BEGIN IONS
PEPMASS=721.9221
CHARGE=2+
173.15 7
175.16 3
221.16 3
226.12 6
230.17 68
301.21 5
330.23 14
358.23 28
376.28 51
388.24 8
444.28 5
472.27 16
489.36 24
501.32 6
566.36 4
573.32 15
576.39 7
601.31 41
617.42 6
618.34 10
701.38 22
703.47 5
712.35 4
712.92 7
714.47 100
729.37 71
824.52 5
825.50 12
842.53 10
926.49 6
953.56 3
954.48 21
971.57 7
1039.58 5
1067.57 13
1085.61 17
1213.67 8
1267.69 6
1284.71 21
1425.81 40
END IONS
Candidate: (tmt)-QNEQPQIK(tmt)
Confidence in the match: 99%
Molecular formula: C57[13C]8H109N15[15N]2O19; Calculated monoisotopic mass: 1441.8295 Da; Mass error: +0.1 ppm; Intensity explained: 80%; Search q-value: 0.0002; Neutral mass: 1441.830 Da
Peaks accounted for: QP internal = 226.12, intact tag = 230.17, a1 = 330.23, b1 = 358.23, y1 = 376.28, a2 = 444.28, b2 = 472.27, y2 = 489.36, a3 = 573.32, b3 = 601.31, y3 = 617.42, a4 = 701.38, b4-NH3 = 712.35, precursor-H2O^2 = 712.92, y4 = 714.47, b4 = 729.37, y5-NH3 = 825.50, y5 = 842.53, a6 = 926.49, y6-H2O = 953.56, b6 = 954.48, y6 = 971.57, a7 = 1039.58, b7 = 1067.57, y7 = 1085.61

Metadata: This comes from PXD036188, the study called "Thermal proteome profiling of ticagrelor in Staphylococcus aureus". Taxonomy: Staphylococcus aureus. Recorded for this sample: tmt mix: ticagrelor doses and temperatures (2D thermal proteome profiling). Proteins were digested with trypsin. Measurements were performed with Q Exactive as the instrument.